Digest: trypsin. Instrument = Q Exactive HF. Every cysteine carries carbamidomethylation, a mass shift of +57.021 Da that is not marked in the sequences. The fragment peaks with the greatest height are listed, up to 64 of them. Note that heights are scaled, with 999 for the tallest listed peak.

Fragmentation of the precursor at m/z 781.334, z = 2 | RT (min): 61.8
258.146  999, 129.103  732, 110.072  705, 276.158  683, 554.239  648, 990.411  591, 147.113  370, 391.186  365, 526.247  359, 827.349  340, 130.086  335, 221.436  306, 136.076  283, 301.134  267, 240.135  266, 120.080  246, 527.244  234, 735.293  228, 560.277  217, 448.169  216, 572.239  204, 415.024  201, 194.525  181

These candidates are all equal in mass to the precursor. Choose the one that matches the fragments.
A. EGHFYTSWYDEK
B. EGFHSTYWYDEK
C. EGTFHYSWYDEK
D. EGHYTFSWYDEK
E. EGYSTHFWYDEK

C; EGTFHYSWYDEK.

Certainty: 0.99
Fragment annotation: [(147.113, "y1"), (276.158, "y2"), (391.186, "y3"), (554.239, "y4"), (827.349, "y6"), (990.411, "y7"), (572.239, "b5"), (735.293, "b6"), (129.103, "y1-H2O"), (130.086, "y1-NH3"), (258.146, "y2-H2O"), (110.072, "immonium H"), (120.080, "immonium F"), (136.076, "immonium Y")]